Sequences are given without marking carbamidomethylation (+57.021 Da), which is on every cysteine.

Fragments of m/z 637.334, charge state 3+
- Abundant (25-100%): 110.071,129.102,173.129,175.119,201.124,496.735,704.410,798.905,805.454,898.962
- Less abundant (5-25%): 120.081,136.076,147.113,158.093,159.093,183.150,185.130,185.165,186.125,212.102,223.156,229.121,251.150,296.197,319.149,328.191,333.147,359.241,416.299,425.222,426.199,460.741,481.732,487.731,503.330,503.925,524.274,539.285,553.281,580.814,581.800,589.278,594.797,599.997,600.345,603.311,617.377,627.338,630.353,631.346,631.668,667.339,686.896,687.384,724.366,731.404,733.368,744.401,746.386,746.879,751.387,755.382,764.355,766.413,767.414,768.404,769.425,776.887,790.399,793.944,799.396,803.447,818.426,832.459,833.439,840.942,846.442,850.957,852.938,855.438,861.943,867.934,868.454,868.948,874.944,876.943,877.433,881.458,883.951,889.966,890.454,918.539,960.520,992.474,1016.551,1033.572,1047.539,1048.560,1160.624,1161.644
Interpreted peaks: 158.093: y1-NH3, 173.129: a2, 175.119: y1, 201.124: b2, 296.197: b3-H2O, 416.299: y3, 503.330: y4, 600.345: y5-NH3, 617.377: y5, 631.668: precursor-NH3+++, 687.384: y6-NH3, 704.410: y6, 746.386: y13-H2O++, 746.879: y13-NH3++, 755.382: y13++, 764.355: b7, 790.399: y14-NH3++, 798.905: y14++, 805.454: y7, 846.442: y15-H2O++, 855.438: y15++, 868.454: b16++, 868.948: b16++ iso1, 877.433: b8, 889.966: y16-H2O++, 890.454: y16-NH3++, 898.962: y16++, 918.539: y8, 992.474: b9, 1016.551: y9-NH3, 1033.572: y9
Candidates: {"LSLSPEVLDLTSNSLKR with a calcium ion in place of two protons (+37.947 Da); the site is not settled": "90%"}
Protein match: Laminin subunit alpha-3 (LAMA3, Q16787)
Protein positions: 2904-2920
Taxon: Homo sapiens

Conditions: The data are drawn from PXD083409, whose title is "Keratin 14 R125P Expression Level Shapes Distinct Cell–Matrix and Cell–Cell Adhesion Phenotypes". The specimen is from Homo sapiens. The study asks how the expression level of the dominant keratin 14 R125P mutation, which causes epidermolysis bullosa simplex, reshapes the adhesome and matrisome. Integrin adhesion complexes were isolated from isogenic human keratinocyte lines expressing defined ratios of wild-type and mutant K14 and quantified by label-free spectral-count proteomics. Sample details: material: integrin adhesion complexes from keratinocytes; time: 72 h culture; extract: DTBP-crosslinked integrin adhesion complex isolation, in-gel trypsin digestion. Protease for the digest: trypsin. The mass spectrometer used for acquisition was Q Exactive HF.